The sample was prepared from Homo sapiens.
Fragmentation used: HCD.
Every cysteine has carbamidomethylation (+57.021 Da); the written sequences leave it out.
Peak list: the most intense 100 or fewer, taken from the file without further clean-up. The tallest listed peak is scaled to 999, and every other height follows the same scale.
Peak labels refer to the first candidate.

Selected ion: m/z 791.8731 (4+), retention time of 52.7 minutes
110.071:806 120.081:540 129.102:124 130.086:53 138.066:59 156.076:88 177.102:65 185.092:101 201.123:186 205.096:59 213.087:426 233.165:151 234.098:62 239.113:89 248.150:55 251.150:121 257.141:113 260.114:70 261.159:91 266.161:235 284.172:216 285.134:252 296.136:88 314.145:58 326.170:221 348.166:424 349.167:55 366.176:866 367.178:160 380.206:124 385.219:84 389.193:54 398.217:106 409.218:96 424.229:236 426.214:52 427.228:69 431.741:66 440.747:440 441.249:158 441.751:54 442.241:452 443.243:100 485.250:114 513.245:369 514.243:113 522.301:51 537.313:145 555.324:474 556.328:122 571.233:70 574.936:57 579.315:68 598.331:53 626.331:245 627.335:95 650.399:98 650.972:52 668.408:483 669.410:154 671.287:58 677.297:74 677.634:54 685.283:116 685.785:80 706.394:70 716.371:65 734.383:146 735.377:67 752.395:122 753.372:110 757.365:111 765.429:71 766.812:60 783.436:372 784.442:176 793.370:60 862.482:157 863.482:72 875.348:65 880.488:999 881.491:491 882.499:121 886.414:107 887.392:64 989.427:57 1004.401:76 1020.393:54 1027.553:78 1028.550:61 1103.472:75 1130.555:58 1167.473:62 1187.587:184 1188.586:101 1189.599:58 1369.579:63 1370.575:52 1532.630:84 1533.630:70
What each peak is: 284.17 -> y2 +HK; 385.22 -> y3 +T; 442.24 -> y4 +G; 555.32 -> y5 +I; 668.41 -> y6 +I; 783.44 -> y7 +D; 880.49 -> y8 +P; 440.75 -> y8²⁺; 1027.55 -> y9 +F; 1187.59 -> y10 +C; 251.15 -> b2 +LH; 398.22 -> b3 +F; 129.10 -> y1-H2O; 130.09 -> y1-NH3; 266.16 -> y2-H2O; 424.23 -> y4-H2O; 537.31 -> y5-H2O; 650.40 -> y6-H2O; 765.43 -> y7-H2O; 862.48 -> y8-H2O; 431.74 -> y8-H2O²⁺; 380.21 -> b3-H2O; 753.37 -> b6-H2O; 177.10 -> int(GF-CO); 185.09 -> int(PD-CO); 205.10 -> int(GF); 213.09 -> int(PD); 233.17 -> int(FL-CO); 239.11 -> int(TH); 257.14 -> int(HF-CO); 261.16 -> int(FL); 285.13 -> int(HF); 296.14 -> int(GTH); 326.17 -> int(PDI); 409.22 -> int(IGTH); 110.07 -> imm. H; 120.08 -> imm. F; 441.25 -> y8²⁺ M+1; 441.75 -> y8²⁺ M+2; 443.24 -> y4 M+1; 556.33 -> y5 M+1; 669.41 -> y6 M+1; 784.44 -> y7 M+1; 863.48 -> y8-H2O M+1; 881.49 -> y8 M+1; 882.50 -> y8 M+2; 1028.55 -> y9 M+1; 1188.59 -> y10 M+1; 1189.60 -> y10 M+2
Ranking:
1. LHFLMECN(deam)HEYKGFLGCFPDIIGTHK, 90%
Elemental formula: C144H210N36O39S3
Theoretical neutral mass: 3163.4718 Da
Share of listed intensity explained: 65%
Cleavages seen: 11 of 25
Species: Homo sapiens
Measured neutral mass: 3163.463 Da
Residues whose order the peaks leave open: L1-H2, L4-G16, H25-K26